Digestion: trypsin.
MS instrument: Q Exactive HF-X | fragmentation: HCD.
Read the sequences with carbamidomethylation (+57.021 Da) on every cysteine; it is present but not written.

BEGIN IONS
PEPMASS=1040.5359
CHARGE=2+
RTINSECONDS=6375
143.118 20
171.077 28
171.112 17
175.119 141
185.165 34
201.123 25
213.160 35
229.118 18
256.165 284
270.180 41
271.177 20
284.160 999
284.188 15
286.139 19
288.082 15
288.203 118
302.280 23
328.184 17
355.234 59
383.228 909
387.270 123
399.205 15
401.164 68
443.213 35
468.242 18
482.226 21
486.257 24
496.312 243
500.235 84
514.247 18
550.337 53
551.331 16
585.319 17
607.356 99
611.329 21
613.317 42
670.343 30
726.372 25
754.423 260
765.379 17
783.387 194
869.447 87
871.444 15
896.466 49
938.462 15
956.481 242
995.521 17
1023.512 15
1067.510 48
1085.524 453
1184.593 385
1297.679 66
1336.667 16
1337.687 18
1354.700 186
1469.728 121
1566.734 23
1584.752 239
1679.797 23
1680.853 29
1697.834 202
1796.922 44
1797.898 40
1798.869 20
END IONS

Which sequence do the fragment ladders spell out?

Neutral mass 2079.057 Da (precursor m/z 1040.5359, 2+).

y ladder from the C-terminus, baseline water + proton = 19.018:
y1 175.119: +156.101 = R
y2 288.203: +113.084 = L/I
y3 387.270: +99.067 = V
y4 550.337: +163.067 = Y
y5 607.356: +57.019 = G
y6 754.423: +147.067 = F
y7 869.447: +115.024 = D
y8 956.481: +87.034 = S
y9 1085.524: +129.043 = E
y10 1184.593: +99.069 = V
y11 1297.679: +113.086 = L/I
y12 1354.700: +57.021 = G
y13 1469.728: +115.028 = D
y14 1584.752: +115.024 = D
y15 1697.834: +113.082 = L/I
End of the y ladder to MH+: 382.23 = an unresolved gap

b ladder, read from the N-terminal end, beginning with a proton (1.007):
b? 171.077: +170.070 = an unresolved gap
b? 284.160: +113.083 = L/I
b? 383.228: +99.068 = V
b? 496.312: +113.084 = L/I
b? 726.372: +230.060 = possibly D + D
b? 783.387: +57.015 = G
b? 896.466: +113.079 = L/I

The steps fix <gap 170.070>LVLDDGLVESDFGYVLR, where a mass stands for residues that they leave open. Any L could be I.

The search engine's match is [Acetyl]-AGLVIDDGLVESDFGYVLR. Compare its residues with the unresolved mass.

[Acetyl]-AG accounts for the 170.070 gap (calc. 170.069).
Whole peptide: calculated 2079.052 Da, measured 2079.057.

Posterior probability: 0.99
Peak annotations: internal GL-CO = 143.118, b2 = 171.077, internal GL = 171.112, y1 = 175.119, internal LV-CO = 185.165, internal ID-CO = 201.123, internal LV = 213.160, internal ID = 229.118, a3 = 256.165, internal GLV = 270.180, y2-NH3 = 271.177, b3 = 284.160, internal DGL = 286.139, internal DDG = 288.082, y2 = 288.203, internal VID = 328.184, a4 = 355.234, b4 = 383.228, y3 = 387.270, internal IDDG = 401.164, internal VIDD = 443.213, b5 = 496.312, y4 = 550.337, y5 = 607.356, b7 = 726.372, y6 = 754.423, b8-H2O = 765.379, b8 = 783.387, y7 = 869.447, b9 = 896.466, y8 = 956.481, y9-H2O = 1067.510, y9 = 1085.524, y10 = 1184.593, y11 = 1297.679, y12 = 1354.700, y13 = 1469.728, y14-H2O = 1566.734, y14 = 1584.752, y15 = 1697.834